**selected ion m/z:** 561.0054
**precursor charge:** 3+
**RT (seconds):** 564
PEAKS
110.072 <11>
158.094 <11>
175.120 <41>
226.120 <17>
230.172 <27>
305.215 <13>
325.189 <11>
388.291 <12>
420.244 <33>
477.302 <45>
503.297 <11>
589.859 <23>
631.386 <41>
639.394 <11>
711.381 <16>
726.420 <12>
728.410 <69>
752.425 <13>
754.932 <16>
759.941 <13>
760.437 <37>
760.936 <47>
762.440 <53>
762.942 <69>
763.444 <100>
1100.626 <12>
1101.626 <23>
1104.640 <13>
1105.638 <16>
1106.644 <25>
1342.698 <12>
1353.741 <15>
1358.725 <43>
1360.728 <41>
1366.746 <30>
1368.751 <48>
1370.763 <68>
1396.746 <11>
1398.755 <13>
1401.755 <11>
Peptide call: [TMTpro]-DTK[TMTpro]PQVQTR
Estimated confidence: near certain, 99%
Modified residues: a TMTpro tag on the N-terminus and a TMTpro tag on K3 | Calculated monoisotopic mass: 1679.9816 Da | Mass error: +7.6 ppm | Share of listed intensity explained: 29% | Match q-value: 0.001 | Source protein: Periplakin (Ppl, Q9R269) | Taxon: Mus musculus
Fragment assignments: y1 at 175.120, y4 at 503.297, y6 at 728.410, y8++ at 631.386, b1 at 420.244, b3++ at 477.302, b5++ at 589.859, b6++ at 639.394, y1-NH3 at 158.094, y6-NH3 at 711.381, int(PQV) at 325.189, whole tag at 305.215

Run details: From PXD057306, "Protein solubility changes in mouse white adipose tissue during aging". Organism: Mus musculus. Sample conditions: run type: fraction series; material: white adipose tissue; fraction: basic pH reverse phase fraction 26. The proteins underwent trypsin digestion. Data were collected with HCD fragmentation on Q Exactive HF.